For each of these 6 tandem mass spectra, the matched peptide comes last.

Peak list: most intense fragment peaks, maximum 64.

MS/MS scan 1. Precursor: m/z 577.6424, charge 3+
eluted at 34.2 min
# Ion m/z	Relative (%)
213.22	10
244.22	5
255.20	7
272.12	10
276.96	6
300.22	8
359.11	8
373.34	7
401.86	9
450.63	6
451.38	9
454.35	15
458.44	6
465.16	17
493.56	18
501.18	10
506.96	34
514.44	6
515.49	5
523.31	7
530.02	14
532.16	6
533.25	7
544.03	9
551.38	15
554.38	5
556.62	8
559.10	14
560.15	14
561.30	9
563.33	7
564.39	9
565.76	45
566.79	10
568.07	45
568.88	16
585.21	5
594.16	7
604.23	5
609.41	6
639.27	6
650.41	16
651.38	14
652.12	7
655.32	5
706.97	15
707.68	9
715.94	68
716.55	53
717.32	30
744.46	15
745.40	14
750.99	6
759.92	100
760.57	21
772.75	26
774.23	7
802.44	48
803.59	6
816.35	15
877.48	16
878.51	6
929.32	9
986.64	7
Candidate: LVPGM[+15.9949]TSNIGYQPLPK
Assignment confidence: near certain
Bond coverage: 8 of 15
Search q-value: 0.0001
Assignments: 759.92 (y14++) | 802.44 (y7) | 465.16 (b9++) | 454.35 (y4) | 816.35 (b8) | 744.46 (b14++) | 559.10 (y10++) | 213.22 (b2) | 401.86 (y7++) | 929.32 (b9) | 564.39 (y5-H2O) | 986.64 (b10) | 373.34 (y6++) | 609.41 (y11++) | 803.59 (y7 isotope) | 639.27 (b12++) | 514.44 (b5) | 458.44 (y8++) | 244.22 (y2)

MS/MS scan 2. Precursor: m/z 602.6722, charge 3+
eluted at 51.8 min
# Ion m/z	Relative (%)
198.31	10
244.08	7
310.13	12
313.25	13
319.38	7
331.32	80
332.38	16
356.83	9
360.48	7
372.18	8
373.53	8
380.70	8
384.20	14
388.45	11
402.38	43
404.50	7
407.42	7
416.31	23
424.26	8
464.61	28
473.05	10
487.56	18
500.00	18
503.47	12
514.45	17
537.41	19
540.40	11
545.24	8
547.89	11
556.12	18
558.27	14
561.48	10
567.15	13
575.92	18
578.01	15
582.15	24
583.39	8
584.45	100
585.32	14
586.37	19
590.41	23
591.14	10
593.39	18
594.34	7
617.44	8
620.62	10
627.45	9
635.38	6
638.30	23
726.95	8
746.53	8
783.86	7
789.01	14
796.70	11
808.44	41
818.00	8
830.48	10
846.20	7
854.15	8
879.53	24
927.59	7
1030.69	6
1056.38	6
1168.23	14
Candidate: TTNVPLTSIAGLTINYK
Assignment confidence: near certain
Bond coverage: 10 of 16
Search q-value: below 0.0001
Assignments: 584.45 (b12++) | 808.44 (y7) | 464.61 (b9++) | 879.53 (y8) | 416.31 (b4) | 638.30 (y5) | 537.41 (y4) | 500.00 (b10++) | 575.92 (b12-H2O++) | 310.13 (y2) | 540.40 (y10++) | 591.14 (y11++) | 830.48 (b16++) | 424.26 (y3) | 927.59 (b9) | 635.38 (b13++)

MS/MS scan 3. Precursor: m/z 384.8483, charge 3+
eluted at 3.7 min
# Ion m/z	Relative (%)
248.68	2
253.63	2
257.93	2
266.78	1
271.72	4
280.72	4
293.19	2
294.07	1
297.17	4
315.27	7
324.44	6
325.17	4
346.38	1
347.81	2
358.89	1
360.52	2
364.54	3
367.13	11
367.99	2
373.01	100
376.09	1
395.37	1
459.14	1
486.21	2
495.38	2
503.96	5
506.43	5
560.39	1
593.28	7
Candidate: KQDSTSC[+57.0215]AQK
Assignment confidence: very likely
Also possible: KQESSSC[+57.0215]AQK (long shot)
Bond coverage: 2 of 9
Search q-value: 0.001
Assignments for the first candidate: 593.28 (y5) | 324.44 (b6++) | 506.43 (y4) | 280.72 (b5++) | 297.17 (y5++)

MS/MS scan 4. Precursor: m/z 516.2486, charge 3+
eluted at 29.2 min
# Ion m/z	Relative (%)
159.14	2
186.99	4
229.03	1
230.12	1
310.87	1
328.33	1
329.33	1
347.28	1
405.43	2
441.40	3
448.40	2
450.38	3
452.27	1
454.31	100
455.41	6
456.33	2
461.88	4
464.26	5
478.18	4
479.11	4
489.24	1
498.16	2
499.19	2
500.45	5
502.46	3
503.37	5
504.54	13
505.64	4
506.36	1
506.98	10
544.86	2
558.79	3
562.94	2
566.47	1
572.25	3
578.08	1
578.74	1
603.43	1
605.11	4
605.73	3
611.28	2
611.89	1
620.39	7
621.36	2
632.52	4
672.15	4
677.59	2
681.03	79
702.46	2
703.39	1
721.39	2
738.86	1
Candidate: DAPM[+15.9949]FHIVTNGNSK
Assignment confidence: very likely
Bond coverage: 4 of 13
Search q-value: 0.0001
Assignments: 454.31 (y12+++) | 681.03 (y12++) | 620.39 (y6) | 464.26 (b8++) | 186.99 (b2) | 632.52 (y11++) | 558.79 (y10++) | 621.36 (y6 isotope)

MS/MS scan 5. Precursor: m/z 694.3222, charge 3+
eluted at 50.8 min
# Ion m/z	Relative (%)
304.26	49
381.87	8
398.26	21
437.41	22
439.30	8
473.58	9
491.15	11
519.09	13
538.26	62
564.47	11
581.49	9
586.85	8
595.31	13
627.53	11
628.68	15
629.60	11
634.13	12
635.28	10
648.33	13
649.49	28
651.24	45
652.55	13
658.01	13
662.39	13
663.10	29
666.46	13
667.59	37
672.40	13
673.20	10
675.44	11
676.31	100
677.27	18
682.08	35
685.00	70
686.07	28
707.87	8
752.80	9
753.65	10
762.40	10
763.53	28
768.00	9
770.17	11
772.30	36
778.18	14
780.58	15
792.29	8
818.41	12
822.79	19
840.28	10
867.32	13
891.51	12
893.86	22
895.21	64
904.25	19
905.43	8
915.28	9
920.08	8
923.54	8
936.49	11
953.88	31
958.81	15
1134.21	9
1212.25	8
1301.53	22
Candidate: LYNFTM[+15.9949]EQEELETYVR
Assignment confidence: very likely
Bond coverage: 7 of 15
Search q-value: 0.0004
Assignments: 538.26 (y4 or b4) | 651.24 (b10++) | 667.59 (y5) | 772.30 (y12++ or b12++) | 953.88 (b15++) | 649.49 (y5-H2O) | 437.41 (y3) | 1301.53 (b10) | 822.79 (b13++) | 780.58 (y6) | 648.33 (y10++) | 891.51 (y7-H2O) | 762.40 (y6-H2O) | 915.28 (b7) | 586.85 (b9++) | 707.87 (b11++)

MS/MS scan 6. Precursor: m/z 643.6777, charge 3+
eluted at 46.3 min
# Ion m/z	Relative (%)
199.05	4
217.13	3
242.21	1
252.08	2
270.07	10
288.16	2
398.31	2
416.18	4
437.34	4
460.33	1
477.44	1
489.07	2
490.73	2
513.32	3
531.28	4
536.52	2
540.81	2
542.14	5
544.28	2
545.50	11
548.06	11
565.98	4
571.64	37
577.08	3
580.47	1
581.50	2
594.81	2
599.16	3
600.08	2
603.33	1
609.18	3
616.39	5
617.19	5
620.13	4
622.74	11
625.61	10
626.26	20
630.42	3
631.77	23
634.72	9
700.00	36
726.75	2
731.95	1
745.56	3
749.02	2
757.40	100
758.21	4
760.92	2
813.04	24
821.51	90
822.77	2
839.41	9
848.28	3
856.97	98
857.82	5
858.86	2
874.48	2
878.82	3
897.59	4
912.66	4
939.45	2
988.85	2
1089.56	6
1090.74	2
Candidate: DTAQDLPVTDKDGILSLK
Assignment confidence: near certain
Bond coverage: 9 of 17
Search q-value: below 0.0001
Assignments: 757.40 (y14++) | 856.97 (y16++) | 821.51 (y15++) | 571.64 (y16+++) | 700.00 (y13++) | 626.26 (b6-H2O) | 548.06 (y15+++) | 545.50 (y10++) | 270.07 (b3-H2O) | 634.72 (y12-H2O++ or y12-NH3++) | 1089.56 (y10) | 199.05 (b2-H2O) | 437.34 (y8++) | 416.18 (b4) | 531.28 (b5) | 217.13 (b2) | 745.56 (y7) | 630.42 (y6) | 288.16 (b3) | 594.81 (y11++) | 1090.74 (y10 isotope)

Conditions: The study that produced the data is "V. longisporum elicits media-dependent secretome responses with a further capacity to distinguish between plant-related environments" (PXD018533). The analysed material came from Verticillium longisporum. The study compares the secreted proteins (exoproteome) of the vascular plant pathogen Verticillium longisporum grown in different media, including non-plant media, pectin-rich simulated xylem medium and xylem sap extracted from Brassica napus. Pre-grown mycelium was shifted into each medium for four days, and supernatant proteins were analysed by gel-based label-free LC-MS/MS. The sample: strain: Vl43; material: culture supernatant (exoproteome); medium: simulated xylem medium; time: 4 days in test medium after 4 days pre-culture. The digest was prepared with trypsin. Setup: LTQ Orbitrap Velos, CID. Fragment m/z values are accurate only to about 0.5.